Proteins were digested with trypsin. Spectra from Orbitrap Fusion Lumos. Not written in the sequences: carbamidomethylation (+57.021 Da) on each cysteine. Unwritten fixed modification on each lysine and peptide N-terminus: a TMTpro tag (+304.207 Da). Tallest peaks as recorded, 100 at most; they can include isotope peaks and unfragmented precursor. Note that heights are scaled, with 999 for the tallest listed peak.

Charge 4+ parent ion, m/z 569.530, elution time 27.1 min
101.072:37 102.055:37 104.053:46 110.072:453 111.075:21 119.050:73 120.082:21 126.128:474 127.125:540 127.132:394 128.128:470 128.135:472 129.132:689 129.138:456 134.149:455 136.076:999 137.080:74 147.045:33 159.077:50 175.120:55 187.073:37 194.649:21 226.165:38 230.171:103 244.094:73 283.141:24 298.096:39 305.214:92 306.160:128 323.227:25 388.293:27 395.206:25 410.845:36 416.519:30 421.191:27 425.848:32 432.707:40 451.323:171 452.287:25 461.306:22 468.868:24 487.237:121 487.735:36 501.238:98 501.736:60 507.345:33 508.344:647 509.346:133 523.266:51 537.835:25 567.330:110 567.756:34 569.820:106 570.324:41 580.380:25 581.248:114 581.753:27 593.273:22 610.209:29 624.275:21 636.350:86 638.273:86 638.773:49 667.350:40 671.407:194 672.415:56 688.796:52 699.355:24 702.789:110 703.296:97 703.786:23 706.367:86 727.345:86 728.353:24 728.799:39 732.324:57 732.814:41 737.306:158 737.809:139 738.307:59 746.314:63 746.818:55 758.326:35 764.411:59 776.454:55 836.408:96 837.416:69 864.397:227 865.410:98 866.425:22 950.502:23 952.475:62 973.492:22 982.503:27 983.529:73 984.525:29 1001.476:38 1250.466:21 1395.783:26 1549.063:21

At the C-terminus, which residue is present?
It is lysine (K).

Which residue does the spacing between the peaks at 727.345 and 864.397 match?
The separation is 137.052, consistent with histidine (H) at residue mass 137.059.

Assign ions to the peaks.
102.055: imm E | 110.072: imm H | 111.075: imm H+i | 120.082: imm F | 126.128: reporter | 127.125: reporter | 127.132: reporter | 128.128: reporter | 128.135: reporter | 129.132: reporter | 129.138: reporter | 134.149: reporter | 136.076: imm Y | 137.080: imm Y+i | 226.165: y1^2 | 244.094: internal-NE | 298.096: internal-CH | 305.214: intact tag | 425.848: b7^3 | 432.707: b4^2 | 451.323: y1 | 452.287: b1 | 468.868: b8^3 | 501.238: b5^2 | 501.736: b5^2+i | 508.344: y2 | 509.346: y2+i | 581.248: b6^2 | 581.753: b6^2+i | 638.273: b7^2 | 638.773: b7^2+i | 671.407: y3 | 672.415: y3+i | 699.355: a3 | 702.789: b8^2 | 703.296: b8^2+i | 706.367: y9^2 | 727.345: b3 | 728.353: b3+i | 737.306: b9-H2O^2 | 737.809: b9-H2O^2+i | 738.307: b9-H2O^2+2i | 746.314: b9^2 | 746.818: b9^2+i | 836.408: a4 | 837.416: a4+i | 864.397: b4 | 983.529: y6-NH3 | 984.525: y6-NH3+i | 1001.476: b5

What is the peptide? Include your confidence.
FDCHHCNESLYGK, very strong, 99%